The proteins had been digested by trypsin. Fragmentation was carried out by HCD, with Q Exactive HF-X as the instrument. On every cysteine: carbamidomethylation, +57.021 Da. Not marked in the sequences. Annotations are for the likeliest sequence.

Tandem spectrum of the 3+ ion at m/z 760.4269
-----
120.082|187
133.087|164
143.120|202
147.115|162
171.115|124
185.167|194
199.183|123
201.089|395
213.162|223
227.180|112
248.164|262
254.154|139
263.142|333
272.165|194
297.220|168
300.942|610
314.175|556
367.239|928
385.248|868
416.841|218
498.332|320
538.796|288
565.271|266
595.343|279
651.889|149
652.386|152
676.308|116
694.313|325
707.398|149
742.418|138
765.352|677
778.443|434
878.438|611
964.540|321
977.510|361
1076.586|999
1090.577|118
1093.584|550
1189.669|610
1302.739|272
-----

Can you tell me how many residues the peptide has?
Residues: 21.

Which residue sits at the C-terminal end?
It is lysine (K).

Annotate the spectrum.
147.115: y1 | 248.164: y2 | 565.271: y5 | 694.313: y6 | 765.352: y7 | 878.438: y8 | 977.510: y9 | 171.115: b2 | 1076.586: b10 | 538.796: b10(2+) | 1189.669: b11 | 595.343: b11(2+) | 1302.739: b12 | 651.889: b12(2+) | 676.308: y6-18 | 707.398: y13-18(2+) | 143.120: a2 | 185.167: int. VI-28 | 199.183: int. IL-28 | 201.089: int. AE | 213.162: int. VI | 227.180: int. IL | 314.175: int. LAE | 652.386: b12(2+) 13C

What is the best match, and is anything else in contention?
AVIQLAHDLDILVLAEGMETK [high, 99%]

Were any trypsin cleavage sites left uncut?
Zero.

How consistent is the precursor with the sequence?
m/z calculated: 760.4154. Resulting error: +15.2 ppm.